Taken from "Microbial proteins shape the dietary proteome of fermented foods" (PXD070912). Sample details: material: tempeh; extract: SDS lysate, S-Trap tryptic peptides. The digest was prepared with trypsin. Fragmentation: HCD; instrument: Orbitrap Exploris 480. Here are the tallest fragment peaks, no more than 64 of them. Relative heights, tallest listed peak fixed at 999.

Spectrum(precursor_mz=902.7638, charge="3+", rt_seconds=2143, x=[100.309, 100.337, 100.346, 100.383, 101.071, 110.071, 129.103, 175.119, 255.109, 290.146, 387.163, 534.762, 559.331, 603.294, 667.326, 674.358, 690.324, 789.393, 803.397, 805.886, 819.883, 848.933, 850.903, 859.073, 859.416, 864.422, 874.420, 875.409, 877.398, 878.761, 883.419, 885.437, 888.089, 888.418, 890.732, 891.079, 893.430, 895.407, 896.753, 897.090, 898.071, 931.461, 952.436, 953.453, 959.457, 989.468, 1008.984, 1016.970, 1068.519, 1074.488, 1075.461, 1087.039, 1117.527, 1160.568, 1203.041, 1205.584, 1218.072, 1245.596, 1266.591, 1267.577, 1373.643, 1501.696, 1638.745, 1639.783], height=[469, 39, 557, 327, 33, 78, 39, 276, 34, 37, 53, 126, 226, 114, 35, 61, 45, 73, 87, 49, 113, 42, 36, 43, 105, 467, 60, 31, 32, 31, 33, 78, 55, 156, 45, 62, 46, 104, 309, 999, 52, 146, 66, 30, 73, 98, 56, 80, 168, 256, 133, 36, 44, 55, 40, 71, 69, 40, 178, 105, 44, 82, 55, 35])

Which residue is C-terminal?
R, arginine.

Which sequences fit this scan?
DRDFGVVAEQQQQHHQEDQQKR (prob. 0.99)

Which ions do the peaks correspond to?
* 175.119 = y1
* 559.331 = y4
* 674.358 = y5
* 803.397 = y6
* 931.461 = y7
* 1068.519 = y8
* 534.762 = y8++
* 1205.584 = y9
* 603.294 = y9++
* 667.326 = y10++
* 859.416 = y13++
* 959.457 = y15++
* 1008.984 = y16++
* 1087.039 = y18++
* 1160.568 = y19++
* 1218.072 = y20++
* 864.422 = y21+++
* 387.163 = b3
* 690.324 = b6
* 789.393 = b7
* 989.468 = b9
* 1117.527 = b10
* 1245.596 = b11
* 1373.643 = b12
* 1501.696 = b13
* 1638.745 = b14
* 819.883 = b14++
* 888.418 = b15++
* 952.436 = b16++
* 1016.970 = b17++
* 1074.488 = b18++
* 1266.591 = b21++
* 850.903 = y13-NH3++
* 255.109 = b2-NH3
* 896.753 = precursor-H2O+++
* 897.090 = precursor-NH3+++
* 101.071 = Q immonium
* 110.071 = H immonium